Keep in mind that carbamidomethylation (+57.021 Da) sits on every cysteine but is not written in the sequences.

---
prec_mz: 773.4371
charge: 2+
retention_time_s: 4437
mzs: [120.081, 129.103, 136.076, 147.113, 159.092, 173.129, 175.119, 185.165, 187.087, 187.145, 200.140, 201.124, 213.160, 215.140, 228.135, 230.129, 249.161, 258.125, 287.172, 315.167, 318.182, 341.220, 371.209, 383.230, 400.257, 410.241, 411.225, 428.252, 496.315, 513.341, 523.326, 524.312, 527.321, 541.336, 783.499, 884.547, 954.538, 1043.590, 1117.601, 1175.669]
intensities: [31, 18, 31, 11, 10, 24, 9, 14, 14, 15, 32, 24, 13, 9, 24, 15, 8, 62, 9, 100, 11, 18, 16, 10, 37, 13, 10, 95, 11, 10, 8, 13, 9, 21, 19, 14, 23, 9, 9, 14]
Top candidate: AWLYQTPAEILIK (confidence 0.90)
PTMs: none
Formula: C75H116N16O19
Precursor error: -0.4 ppm
Share of listed intensity explained: 28%
Cleavages seen: 5 of 12
Matched peaks:
147.11  y1
783.50  y7
884.55  y8
1175.67  y10
258.13  b2
371.21  b3
129.10  y1-H2O
230.13  a2
411.23  internal PAEI
524.31  internal PAEIL
136.08  Y immonium
159.09  W immonium

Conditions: Conditions of this sample: organism: mouse cecal microbiota; treatment: 100% U-13C glucose labelling; medium: deoxygenated M9 medium with 0.3 g/L sodium thioglycolate; setting: anaerobic incubation. Digestion protease: trypsin. MS/MS on Orbitrap Fusion Lumos, fragmentation by HCD.